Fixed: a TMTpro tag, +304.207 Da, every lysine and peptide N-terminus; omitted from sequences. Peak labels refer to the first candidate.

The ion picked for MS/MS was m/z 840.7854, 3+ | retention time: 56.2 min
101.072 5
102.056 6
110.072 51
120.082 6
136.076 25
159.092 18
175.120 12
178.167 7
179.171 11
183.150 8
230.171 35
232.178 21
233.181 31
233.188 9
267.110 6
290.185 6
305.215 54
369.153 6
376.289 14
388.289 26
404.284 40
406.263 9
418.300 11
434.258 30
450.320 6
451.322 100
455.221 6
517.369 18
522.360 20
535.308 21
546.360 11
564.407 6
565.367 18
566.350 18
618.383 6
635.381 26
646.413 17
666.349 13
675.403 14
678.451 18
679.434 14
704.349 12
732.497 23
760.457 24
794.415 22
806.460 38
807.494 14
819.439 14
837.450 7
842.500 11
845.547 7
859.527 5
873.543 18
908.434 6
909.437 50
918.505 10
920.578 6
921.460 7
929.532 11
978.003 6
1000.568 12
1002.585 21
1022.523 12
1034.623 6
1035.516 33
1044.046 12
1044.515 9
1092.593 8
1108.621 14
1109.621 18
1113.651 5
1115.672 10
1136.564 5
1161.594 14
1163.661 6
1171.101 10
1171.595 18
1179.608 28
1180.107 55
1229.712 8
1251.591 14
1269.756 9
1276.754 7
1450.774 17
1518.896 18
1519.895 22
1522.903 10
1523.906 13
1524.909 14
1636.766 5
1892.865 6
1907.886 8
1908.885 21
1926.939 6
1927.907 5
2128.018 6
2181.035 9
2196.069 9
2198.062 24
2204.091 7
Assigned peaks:
y1	451.322
tag ion	305.215
b5	909.437
y11^2	806.460
b15^2	1035.516
b1	434.258
y8^2	635.381
imm Y	136.076
b4	794.415
b2	535.308
y2	566.350
y3	679.434
b8	1251.591
b3	666.349
b6	1022.523
b9^2	704.349
y6	1000.568
y15^2	1044.046
y5	929.532
y4	842.500
a1	406.263
y8	1269.756
b13^2	921.460
b14^2	978.003
imm E	102.056
b7	1136.564
y7	1113.651
imm Q	101.072
Potential peptides: {"ETMQDLNDRLASYLDK": 0.99}
Elemental formula: C96[13C]14H180N24[15N]4O36S; Calculated mass: 2519.3187 Da; Matched intensity: 36%; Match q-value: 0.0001; Protein: Keratin, type I cytoskeletal 18 (Krt18, P05784); Residues: 74-89; Measured neutral mass: 2519.334 Da; Order taken from the database: none

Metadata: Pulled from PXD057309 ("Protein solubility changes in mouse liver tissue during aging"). The sample analysed here came from Mus musculus. The study examines how protein solubility changes in mouse liver with age, profiling soluble and insoluble (insolubilome) protein fractions. Liver tissue fractions from mice of different ages were TMT 18-plex labelled, pooled and fractionated, so each run holds all conditions. Recorded for this sample: run type: fraction series; material: liver; fraction: 48. Proteins were digested with trypsin. Mass spectrometer: Orbitrap Exploris 480. Fragmentation method: HCD.